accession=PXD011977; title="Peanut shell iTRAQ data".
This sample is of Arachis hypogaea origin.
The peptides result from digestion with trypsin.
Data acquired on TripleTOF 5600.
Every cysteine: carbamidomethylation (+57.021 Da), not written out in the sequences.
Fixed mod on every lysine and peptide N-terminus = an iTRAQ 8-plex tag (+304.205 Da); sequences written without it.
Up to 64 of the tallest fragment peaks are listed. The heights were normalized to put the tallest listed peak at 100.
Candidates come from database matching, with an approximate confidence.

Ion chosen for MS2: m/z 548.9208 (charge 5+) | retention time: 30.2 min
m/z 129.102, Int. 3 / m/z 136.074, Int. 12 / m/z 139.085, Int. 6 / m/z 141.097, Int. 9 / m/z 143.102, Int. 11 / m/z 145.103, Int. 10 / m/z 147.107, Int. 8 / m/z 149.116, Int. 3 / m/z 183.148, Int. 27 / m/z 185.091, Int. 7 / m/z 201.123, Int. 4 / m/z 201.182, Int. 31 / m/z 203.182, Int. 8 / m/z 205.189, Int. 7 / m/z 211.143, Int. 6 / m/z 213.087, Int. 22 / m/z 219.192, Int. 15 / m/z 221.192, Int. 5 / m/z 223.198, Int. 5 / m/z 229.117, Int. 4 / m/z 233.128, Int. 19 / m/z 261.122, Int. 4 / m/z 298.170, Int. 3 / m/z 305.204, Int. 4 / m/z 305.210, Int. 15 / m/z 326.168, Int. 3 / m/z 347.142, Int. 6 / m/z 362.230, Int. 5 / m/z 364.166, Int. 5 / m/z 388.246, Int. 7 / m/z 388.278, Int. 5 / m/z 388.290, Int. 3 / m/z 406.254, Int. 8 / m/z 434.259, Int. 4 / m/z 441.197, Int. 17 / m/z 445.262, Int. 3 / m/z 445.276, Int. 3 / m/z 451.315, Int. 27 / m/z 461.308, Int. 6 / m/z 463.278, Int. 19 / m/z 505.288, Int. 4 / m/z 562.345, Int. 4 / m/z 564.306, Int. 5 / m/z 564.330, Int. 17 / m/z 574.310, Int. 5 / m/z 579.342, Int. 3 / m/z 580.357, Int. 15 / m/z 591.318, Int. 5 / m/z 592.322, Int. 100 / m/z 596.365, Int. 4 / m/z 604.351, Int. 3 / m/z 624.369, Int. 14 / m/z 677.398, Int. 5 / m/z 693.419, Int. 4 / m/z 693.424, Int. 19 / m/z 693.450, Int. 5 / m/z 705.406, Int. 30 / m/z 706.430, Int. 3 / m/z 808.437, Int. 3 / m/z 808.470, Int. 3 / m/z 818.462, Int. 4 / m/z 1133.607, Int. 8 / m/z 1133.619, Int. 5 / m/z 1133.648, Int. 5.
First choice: TGEIPIPYKPDIDLEK (99%)
Mods: only the fixed ones | Precursor mass error: -5.5 ppm | Cleavages seen: 9 of 15 | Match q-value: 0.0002 | Neutral mass: 2739.568 Da | Order taken from the database: P5-K9, P10-I12
Annotation:
m/z 129.102, Int. 3 [none] / m/z 136.074, Int. 12 [imm(Y)] / m/z 139.085, Int. 6 [none] / m/z 141.097, Int. 9 [none] / m/z 143.102, Int. 11 [none] / m/z 145.103, Int. 10 [none] / m/z 147.107, Int. 8 [none] / m/z 149.116, Int. 3 [none] / m/z 183.148, Int. 27 [none] / m/z 185.091, Int. 7 [none] / m/z 201.123, Int. 4 [none] / m/z 201.182, Int. 31 [none] / m/z 203.182, Int. 8 [none] / m/z 205.189, Int. 7 [none] / m/z 211.143, Int. 6 [none] / m/z 213.087, Int. 22 [none] / m/z 219.192, Int. 15 [none] / m/z 221.192, Int. 5 [none] / m/z 223.198, Int. 5 [none] / m/z 229.117, Int. 4 [none] / m/z 233.128, Int. 19 [none] / m/z 261.122, Int. 4 [none] / m/z 298.170, Int. 3 [none] / m/z 305.204, Int. 4 [none] / m/z 305.210, Int. 15 [intact tag] / m/z 326.168, Int. 3 [int PDI] / m/z 347.142, Int. 6 [none] / m/z 362.230, Int. 5 [none] / m/z 364.166, Int. 5 [none] / m/z 388.246, Int. 7 [none] / m/z 388.278, Int. 5 [none] / m/z 388.290, Int. 3 [none] / m/z 406.254, Int. 8 [b1] / m/z 434.259, Int. 4 [none] / m/z 441.197, Int. 17 [int PDID] / m/z 445.262, Int. 3 [none] / m/z 445.276, Int. 3 [b2-H2O] / m/z 451.315, Int. 27 [y1] / m/z 461.308, Int. 6 [none] / m/z 463.278, Int. 19 [b2] / m/z 505.288, Int. 4 [none] / m/z 562.345, Int. 4 [y2-H2O] / m/z 564.306, Int. 5 [none] / m/z 564.330, Int. 17 [a3] / m/z 574.310, Int. 5 [b3-H2O] / m/z 579.342, Int. 3 [none] / m/z 580.357, Int. 15 [y2] / m/z 591.318, Int. 5 [none] / m/z 592.322, Int. 100 [b3] / m/z 596.365, Int. 4 [none] / m/z 604.351, Int. 3 [none] / m/z 624.369, Int. 14 [none] / m/z 677.398, Int. 5 [none] / m/z 693.419, Int. 4 [int PYK] / m/z 693.424, Int. 19 [none] / m/z 693.450, Int. 5 [y3] / m/z 705.406, Int. 30 [b4] / m/z 706.430, Int. 3 [none] / m/z 808.437, Int. 3 [none] / m/z 808.470, Int. 3 [y4] / m/z 818.462, Int. 4 [none] / m/z 1133.607, Int. 8 [none] / m/z 1133.619, Int. 5 [none] / m/z 1133.648, Int. 5 [y7].